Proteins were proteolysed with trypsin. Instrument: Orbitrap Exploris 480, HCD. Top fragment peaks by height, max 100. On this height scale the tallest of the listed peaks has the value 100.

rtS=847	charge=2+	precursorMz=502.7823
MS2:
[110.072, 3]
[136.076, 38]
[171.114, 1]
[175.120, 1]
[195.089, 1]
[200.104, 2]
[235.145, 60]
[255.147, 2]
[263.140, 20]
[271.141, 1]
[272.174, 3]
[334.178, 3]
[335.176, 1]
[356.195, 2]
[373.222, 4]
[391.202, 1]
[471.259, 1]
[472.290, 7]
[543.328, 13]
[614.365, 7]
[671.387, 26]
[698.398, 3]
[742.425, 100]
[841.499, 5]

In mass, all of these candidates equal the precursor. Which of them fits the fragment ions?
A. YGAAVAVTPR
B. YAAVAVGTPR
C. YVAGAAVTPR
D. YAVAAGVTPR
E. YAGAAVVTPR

YVAGAAVTPR, labeled C.

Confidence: 0.99
Annotated peaks:
175.120: y1
272.174: y2
373.222: y3
472.290: y4
543.328: y5
614.365: y6
671.387: y7
742.425: y8
841.499: y9
263.140: b2
334.178: b3
391.202: b4
255.147: y2-NH3
356.195: y3-NH3
235.145: a2
171.114: int. VA
200.104: int. AGA
271.141: int. AGAA
136.076: imm(Y)